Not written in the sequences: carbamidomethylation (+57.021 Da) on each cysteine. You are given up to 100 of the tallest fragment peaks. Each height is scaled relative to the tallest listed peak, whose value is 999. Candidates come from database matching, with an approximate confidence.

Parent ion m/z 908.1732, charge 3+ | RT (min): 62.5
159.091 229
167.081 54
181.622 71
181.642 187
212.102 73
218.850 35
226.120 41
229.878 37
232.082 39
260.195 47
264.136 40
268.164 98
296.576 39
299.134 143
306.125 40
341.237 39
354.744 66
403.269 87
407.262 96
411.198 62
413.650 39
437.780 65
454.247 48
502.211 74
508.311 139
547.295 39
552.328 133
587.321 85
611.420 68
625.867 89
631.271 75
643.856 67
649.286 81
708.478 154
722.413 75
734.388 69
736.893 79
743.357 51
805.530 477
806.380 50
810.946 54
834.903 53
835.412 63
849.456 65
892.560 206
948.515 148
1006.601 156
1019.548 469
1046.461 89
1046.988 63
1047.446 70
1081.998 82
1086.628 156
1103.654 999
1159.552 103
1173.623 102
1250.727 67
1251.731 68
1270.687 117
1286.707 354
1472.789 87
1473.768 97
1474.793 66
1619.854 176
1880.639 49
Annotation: y5 (611.42), y6 (708.48), y6^2+ (354.74), y7 (805.53), y7^2+ (403.27), y8 (892.56), y9 (1006.60), y10 (1103.65), y10^2+ (552.33), y11 (1250.73), y11^2+ (625.87), b8 (849.46), b9 (948.52), b10 (1019.55), b12 (1173.62), b12^2+ (587.32), b13 (1286.71), b13^2+ (643.86), b14 (1472.79), b14^2+ (736.89), b15 (1619.85), y8-18^2+ (437.78), y10-17 (1086.63), b2-18 (167.08), int. PN (212.10), int. APG (226.12), int. VAP (268.16), int. PNS (299.13), int. PGLW (454.25), immonium W (159.09), y11 iso1 (1251.73)
Peptide: SPLLSVHDVAPGLWFPNSPPPLILR
Conf.: 99%
PTMs: none
Theoretical neutral mass: 2721.5006 Da
Mass error: -1.1 ppm
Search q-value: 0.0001
Source protein: Protein TBF1 (TBF1, Q02457)
Species: Saccharomyces cerevisiae
Neutral mass: 2721.498 Da

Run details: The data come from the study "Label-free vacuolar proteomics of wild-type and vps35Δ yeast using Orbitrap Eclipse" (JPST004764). The sample was prepared from Saccharomyces cerevisiae. Experimental condition: strain: BY4741; material: isolated vacuoles; genotype: vps35 deletion; time: stationary phase. The peptides result from digestion with trypsin. Note that the data were acquired on Orbitrap Eclipse with HCD fragmentation.